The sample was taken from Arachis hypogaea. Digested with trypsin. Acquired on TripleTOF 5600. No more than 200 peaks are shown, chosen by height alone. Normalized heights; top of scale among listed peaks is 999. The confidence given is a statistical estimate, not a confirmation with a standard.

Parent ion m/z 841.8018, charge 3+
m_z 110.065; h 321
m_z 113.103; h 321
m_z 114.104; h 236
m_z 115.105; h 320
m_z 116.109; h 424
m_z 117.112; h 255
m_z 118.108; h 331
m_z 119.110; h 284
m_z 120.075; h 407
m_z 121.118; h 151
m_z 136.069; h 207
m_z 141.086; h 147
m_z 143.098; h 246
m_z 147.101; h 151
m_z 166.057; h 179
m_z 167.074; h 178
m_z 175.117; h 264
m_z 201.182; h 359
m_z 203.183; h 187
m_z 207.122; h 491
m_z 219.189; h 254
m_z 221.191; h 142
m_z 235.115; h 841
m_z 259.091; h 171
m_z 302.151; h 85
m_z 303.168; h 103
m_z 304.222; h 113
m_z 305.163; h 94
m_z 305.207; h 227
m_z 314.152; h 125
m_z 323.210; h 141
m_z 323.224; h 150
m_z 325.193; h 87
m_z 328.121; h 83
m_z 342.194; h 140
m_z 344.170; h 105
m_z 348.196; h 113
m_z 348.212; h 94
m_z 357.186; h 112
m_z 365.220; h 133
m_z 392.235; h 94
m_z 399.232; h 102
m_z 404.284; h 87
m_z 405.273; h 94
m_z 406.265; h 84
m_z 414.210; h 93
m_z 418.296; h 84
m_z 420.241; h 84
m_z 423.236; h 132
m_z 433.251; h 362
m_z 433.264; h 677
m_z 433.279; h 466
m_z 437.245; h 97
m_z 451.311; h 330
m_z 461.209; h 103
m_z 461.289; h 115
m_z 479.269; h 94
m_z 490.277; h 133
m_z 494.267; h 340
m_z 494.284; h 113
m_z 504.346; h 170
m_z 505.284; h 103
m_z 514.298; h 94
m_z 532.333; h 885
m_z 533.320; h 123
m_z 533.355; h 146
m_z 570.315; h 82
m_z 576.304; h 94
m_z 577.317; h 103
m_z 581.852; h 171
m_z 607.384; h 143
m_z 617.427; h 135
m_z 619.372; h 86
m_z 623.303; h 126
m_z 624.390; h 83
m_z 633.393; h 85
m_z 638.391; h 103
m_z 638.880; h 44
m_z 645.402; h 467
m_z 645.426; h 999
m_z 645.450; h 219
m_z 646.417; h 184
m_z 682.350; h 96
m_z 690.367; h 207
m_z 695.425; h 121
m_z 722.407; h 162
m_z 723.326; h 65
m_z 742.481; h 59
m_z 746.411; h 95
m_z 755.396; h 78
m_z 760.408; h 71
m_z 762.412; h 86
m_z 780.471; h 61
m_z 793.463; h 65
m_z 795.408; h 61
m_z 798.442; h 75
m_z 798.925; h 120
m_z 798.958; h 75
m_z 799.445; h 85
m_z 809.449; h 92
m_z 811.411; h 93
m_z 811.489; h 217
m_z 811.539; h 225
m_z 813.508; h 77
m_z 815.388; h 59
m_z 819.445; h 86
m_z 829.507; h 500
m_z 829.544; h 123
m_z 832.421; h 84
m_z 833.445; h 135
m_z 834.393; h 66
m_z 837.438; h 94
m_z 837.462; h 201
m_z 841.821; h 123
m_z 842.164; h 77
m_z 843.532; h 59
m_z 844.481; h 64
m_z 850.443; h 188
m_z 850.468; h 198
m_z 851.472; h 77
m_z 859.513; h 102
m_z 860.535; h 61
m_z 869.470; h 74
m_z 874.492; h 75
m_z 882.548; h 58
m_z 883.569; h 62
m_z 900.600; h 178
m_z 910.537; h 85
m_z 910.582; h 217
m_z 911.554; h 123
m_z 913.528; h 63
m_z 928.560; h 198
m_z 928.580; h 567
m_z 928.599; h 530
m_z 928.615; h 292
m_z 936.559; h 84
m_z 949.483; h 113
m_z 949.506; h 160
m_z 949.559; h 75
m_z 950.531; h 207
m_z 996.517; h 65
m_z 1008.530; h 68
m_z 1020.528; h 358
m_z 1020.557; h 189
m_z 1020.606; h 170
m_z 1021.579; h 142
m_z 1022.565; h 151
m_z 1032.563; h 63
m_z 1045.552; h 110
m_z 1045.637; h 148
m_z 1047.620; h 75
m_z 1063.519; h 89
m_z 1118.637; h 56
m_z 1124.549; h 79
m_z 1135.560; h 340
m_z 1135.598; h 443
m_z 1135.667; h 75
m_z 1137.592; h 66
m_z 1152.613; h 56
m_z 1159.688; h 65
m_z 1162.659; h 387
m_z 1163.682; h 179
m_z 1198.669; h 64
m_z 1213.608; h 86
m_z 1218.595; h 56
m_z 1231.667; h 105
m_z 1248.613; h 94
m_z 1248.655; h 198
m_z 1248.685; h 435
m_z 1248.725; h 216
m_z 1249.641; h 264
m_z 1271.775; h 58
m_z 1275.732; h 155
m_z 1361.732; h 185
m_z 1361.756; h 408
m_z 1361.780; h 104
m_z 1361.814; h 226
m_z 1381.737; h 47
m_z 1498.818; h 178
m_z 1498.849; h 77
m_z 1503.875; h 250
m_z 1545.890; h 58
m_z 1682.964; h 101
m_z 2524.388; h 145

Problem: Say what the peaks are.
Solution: reporter at 113.103, reporter at 114.104, reporter at 115.105, reporter at 116.109, reporter at 117.112, reporter at 118.108, reporter at 119.110, reporter at 121.118, y1+ at 175.117, y2-NH3+ at 305.163, a1+ at 405.273, y3+ at 423.236, b1+ at 433.264, int(PHLL) at 461.289, y4+ at 494.267, a2+ at 504.346, b2+ at 532.333, b8++ at 581.852, a3+ at 617.427, y5+ at 623.303, b9++ at 638.391, b3+ at 645.426, b4+ at 742.481, y14++ at 798.442, b5-H2O+ at 811.489, b5+ at 829.507, y7-H2O+ at 832.421, y7+ at 850.443, b6-H2O+ at 910.582, b6-NH3+ at 911.554, b6+ at 928.580, y8+ at 949.506, y9+ at 1020.557, y10+ at 1135.560, y11+ at 1248.655, y12+ at 1361.732, y13+ at 1498.818, b11+ at 1503.875

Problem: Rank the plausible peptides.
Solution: [+304.2054]-QVLPSVPHLLDAVQVEATFR (confidence 99%)

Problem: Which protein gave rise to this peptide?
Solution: urease (Ahy_A10g050566, A0A445B9Q6), residues 121 to 140; number of other genes with the same peptide: 1.

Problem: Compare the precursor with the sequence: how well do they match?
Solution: Calculated m/z 841.8127 implies an error of -13.0 ppm.

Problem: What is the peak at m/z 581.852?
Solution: The ion b8++ gives the peak at m/z 581.852; it corresponds to the first 8 residues (QVLPSVPH), charge 2+.